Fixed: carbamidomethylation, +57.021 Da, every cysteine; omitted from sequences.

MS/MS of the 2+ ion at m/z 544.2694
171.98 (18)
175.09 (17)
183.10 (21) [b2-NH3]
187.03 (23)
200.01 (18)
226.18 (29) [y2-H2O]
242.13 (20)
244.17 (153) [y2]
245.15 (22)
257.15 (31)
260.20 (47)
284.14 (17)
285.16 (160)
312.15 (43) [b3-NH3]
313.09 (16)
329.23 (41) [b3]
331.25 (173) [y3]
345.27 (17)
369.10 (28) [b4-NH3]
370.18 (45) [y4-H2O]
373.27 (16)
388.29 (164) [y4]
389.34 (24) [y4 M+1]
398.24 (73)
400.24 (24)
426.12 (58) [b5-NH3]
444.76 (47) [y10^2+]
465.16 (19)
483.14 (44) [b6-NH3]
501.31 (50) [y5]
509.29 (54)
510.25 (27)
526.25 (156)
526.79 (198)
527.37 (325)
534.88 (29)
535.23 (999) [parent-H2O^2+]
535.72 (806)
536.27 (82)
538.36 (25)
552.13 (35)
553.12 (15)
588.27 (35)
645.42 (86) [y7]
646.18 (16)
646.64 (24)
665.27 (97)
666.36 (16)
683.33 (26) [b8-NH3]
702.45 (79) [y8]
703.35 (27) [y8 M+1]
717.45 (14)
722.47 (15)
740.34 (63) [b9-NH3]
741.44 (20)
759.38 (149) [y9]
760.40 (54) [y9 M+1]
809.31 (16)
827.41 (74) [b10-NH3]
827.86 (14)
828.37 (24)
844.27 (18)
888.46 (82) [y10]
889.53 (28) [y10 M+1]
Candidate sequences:
1. QAEGGGSIGSPK (prob. 99%)
PTMs: none
Precursor mass error: -5.8 ppm
Intensity explained: 50%
Bonds covered: 8 of 11
From protein: PS II complex 12 kDa extrinsic protein (AB1Y20_000654, A0AB34K5Z2)
Location: 80-91
Species: Prymnesium parvum
Order taken from the database: Q1-A2, G6-S7, P11-K12

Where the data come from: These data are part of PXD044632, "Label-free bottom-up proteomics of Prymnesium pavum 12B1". Sample origin: Prymnesium parvum. Experimental condition: strain: 12B1; material: lyophilized cell pellet; extract: tryptic peptides (urea/SDS lysate). Proteolytic enzyme: trypsin. Instrument: Orbitrap Fusion; fragmentation: CID. Expect fragment mass errors of up to 0.5 m/z.